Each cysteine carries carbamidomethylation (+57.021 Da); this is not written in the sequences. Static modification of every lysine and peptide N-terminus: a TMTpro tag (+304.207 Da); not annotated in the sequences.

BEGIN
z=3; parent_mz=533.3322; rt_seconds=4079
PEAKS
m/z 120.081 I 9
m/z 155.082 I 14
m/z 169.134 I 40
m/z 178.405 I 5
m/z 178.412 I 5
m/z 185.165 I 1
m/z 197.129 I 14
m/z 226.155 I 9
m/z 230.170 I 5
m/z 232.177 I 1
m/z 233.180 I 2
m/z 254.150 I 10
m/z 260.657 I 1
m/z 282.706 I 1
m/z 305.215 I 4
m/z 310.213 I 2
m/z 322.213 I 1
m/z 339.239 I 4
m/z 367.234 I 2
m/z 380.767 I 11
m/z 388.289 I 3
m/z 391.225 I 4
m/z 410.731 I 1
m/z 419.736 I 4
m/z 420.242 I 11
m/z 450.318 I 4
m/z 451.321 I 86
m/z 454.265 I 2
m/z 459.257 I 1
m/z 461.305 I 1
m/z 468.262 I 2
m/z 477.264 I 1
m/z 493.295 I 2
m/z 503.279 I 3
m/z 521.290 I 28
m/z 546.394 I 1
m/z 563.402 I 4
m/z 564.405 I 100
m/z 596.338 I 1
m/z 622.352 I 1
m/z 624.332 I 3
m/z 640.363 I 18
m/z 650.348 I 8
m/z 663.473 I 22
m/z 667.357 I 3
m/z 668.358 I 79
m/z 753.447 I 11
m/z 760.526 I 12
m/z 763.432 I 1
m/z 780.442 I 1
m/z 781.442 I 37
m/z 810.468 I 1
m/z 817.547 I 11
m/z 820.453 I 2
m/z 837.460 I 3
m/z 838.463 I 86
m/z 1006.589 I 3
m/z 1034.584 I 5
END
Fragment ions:
451.321: y_1 +K
564.405: y_2 +L
282.706: y_2++
663.473: y_3 +V
760.526: y_4 +P
380.767: y_4++
817.547: y_5 +G
420.242: b_1 +D
521.290: b_2 +T
668.358: b_3 +F
781.442: b_4 +L
838.463: b_5 +G
1034.584: b_7 +PV
546.394: y_2-H2O
503.279: b_2-H2O
650.348: b_3-H2O
763.432: b_4-H2O
820.453: b_5-H2O
493.295: a_2
640.363: a_3
753.447: a_4
810.468: a_5
1006.589: a_7
155.082: int GP
169.134: int PV-CO
197.129: int PV
254.150: int GPV
310.213: int PVL
367.234: int LGPV
120.081: imm. F
305.215: cleaved tag
Plausible peptides:
- DTFLGPVLK: 99%
Mods: only the fixed ones; Theoretical neutral mass: 1596.9736 Da; Error: +0.7 ppm; Share of listed intensity explained: 89%; Protein: Nucleolar complex protein 2 homolog (NOC2L, Q9Y3T9); Position in protein: 326-334; Protein's organism: Homo sapiens; Neutral mass: 1596.975 Da

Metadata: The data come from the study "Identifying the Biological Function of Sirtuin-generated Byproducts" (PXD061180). Species of origin: Homo sapiens. The sample: strain: HCT116; material: cell lysate; extract: soluble fraction after 48-58 °C heat gradient; multiplexed treatments: water control, O-acetyl-ADP-ribose, ADP-ribose, nicotinamide, NAD, AMP (1 mM each). The enzyme used for digestion was trypsin. For these measurements the instrument was Orbitrap Fusion Lumos and fragmentation was done by HCD.